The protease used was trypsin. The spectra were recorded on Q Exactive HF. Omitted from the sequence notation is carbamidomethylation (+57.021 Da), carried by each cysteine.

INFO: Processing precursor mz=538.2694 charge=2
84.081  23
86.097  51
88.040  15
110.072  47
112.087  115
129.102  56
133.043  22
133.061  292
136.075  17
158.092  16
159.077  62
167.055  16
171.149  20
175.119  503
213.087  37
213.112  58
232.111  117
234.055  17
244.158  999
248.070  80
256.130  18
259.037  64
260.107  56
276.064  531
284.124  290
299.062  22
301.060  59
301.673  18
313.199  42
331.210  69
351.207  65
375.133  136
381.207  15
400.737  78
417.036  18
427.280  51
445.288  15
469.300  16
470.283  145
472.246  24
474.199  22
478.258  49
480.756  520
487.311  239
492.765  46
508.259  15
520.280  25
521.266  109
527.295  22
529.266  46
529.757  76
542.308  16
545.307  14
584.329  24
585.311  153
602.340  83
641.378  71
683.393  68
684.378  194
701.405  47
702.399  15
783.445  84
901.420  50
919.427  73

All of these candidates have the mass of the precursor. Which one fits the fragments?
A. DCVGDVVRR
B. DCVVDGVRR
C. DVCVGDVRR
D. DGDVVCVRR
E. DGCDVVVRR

Answer: B

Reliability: confident
Fragment ions: 88.040 is a1; 112.087 is R-NH3 immonium; 133.043 is C(cam) immonium; 158.092 is y1-NH3; 175.119 is y1; 232.111 is int. CV-CO; 244.158 is y4 2+; 248.070 is a2; 260.107 is int. CV; 276.064 is b2; 301.673 is y5 2+; 313.199 is int. GVR; 351.207 is y6 2+; 375.133 is b3; 400.737 is y7 2+; 469.300 is y4-H2O; 470.283 is y4-NH3; 472.246 is y8-NH3 2+; 474.199 is b4; 480.756 is y8 2+; 487.311 is y4; 529.266 is parent-H2O 2+; 529.757 is parent-NH3 2+; 584.329 is y5-H2O; 585.311 is y5-NH3; 602.340 is y5; 683.393 is y6-H2O; 684.378 is y6-NH3; 701.405 is y6; 783.445 is y7-NH3; 901.420 is b8